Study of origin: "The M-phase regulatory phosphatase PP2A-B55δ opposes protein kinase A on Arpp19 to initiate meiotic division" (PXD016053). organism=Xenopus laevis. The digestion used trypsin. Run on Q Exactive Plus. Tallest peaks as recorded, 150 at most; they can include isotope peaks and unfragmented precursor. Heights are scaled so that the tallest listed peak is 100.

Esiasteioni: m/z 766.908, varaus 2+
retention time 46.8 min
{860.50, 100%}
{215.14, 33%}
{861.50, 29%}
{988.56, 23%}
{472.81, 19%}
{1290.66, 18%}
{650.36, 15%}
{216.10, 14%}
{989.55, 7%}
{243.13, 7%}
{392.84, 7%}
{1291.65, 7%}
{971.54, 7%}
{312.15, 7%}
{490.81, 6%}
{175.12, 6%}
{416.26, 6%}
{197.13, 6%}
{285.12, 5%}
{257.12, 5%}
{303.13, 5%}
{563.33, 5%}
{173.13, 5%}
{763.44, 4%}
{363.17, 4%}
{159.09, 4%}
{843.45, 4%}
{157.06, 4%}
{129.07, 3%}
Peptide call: EISSQQPLSFQLR
Probability: 0.99
Share of listed intensity explained: 80%
Backbone bonds with an ion: 8 of 12
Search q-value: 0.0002
Precursor neutral mass: 1531.801 Da
Fragment assignments: 175.12 is y1 | 416.26 is y3 | 563.33 is y4 | 650.36 is y5 | 763.44 is y6 | 860.50 is y7 | 988.56 is y8 | 1290.66 is y11 | 243.13 is b2 | 312.15 is b3-H2O | 215.14 is a2 | 216.10 is SQ internal | 257.12 is QQ internal | 285.12 is SSQ-H2O internal | 303.13 is SSQ internal | 363.17 is SFQ internal | 861.50 is y7 M+1 | 989.55 is y8 M+1